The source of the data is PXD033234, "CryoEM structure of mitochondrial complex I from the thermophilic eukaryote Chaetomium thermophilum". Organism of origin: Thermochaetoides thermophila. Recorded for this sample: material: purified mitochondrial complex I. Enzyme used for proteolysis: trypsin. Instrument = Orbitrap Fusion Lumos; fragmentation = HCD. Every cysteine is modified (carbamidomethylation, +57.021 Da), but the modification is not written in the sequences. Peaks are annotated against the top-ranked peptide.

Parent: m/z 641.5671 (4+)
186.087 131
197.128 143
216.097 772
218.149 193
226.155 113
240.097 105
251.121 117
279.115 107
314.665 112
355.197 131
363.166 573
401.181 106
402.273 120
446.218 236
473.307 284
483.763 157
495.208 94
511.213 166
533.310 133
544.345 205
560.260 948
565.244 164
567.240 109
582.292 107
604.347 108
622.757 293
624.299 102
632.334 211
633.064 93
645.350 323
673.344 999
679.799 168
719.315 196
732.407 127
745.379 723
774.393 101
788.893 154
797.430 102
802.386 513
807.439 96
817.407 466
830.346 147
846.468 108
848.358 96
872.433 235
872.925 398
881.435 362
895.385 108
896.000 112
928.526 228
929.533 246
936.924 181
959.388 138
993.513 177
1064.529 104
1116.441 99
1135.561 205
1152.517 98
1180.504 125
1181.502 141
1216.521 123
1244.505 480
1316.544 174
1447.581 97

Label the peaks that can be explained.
{"b6": 673.344, "b5": 560.260, "y14(2+)": 745.379, "b7": 802.386, "y16(2+)": 817.407, "y17-NH3(2+)": 872.925, "y17(2+)": 881.435, "a6": 645.350, "y5": 473.307, "b4": 446.218, "y17-H2O(2+)": 872.433, "y12(2+)": 632.334, "y11": 1135.561, "y6": 544.345, "y2": 218.149, "b17(2+)": 936.924, "y15(2+)": 788.893, "internal-QG": 186.087, "internal-PEK": 355.197, "y4": 402.273, "y10": 1064.529, "a7": 774.393}

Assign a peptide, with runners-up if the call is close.
RASMNLEQGSPEKAEEDFAAALAK
Estimated probability: 99%

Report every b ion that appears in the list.
b4, b5, b6, b7 and b17.

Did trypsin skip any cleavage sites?
The missed-cleavage count is 2, with no cut after R1 and K13.

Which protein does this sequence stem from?
Mitochondrial import receptor subunit-like protein (CTHT_0062880, G0SE88, Chaetomium thermophilum), residues 375 to 398.

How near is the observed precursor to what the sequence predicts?
The computed m/z is 641.5669; the error is therefore +0.3 ppm.